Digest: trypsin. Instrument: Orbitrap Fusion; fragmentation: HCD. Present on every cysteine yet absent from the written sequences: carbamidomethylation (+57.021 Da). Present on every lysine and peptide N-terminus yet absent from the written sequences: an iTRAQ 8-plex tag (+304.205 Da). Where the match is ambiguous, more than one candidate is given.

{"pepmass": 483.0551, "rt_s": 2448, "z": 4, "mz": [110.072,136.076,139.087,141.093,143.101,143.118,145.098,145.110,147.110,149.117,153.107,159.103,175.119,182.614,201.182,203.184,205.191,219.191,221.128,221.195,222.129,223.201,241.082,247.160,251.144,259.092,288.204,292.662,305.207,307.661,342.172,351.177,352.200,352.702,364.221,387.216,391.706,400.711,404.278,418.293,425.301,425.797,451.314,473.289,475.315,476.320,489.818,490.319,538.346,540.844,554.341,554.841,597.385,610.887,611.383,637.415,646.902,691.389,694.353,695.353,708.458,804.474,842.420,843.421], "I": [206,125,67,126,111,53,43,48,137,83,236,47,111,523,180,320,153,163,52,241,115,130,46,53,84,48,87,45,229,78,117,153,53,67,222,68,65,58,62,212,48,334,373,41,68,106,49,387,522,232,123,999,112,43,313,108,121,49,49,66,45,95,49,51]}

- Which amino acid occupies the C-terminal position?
  The residue is lysine (K).

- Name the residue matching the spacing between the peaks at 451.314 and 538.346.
  Gap 87.032: serine (S), residue mass 87.032.

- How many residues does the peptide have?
  The peptide is 9 residues long.

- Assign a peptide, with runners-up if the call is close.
  LKEELAVSK (99%)

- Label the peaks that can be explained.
  y1 451.314, y2 538.346, y3 637.415, b1 418.293, b2^2 425.797, b3^2 490.319, b4^2 554.841, b5^2 611.383, b6^2 646.902, internal KEE 691.389, internal KEEL 804.474

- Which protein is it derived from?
  B-cell receptor-associated protein (A0A480VNC1), residues 276 to 284; number of other genes with the same peptide: 1.

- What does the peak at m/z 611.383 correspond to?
  m/z 611.383 is assigned as b5^2, that is, the first 5 residues (LKEEL), charge 2+.

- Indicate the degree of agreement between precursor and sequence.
  Theoretical m/z = 483.0591, thus error = -8.4 ppm.

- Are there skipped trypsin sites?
  1; cleavage was missed after K2.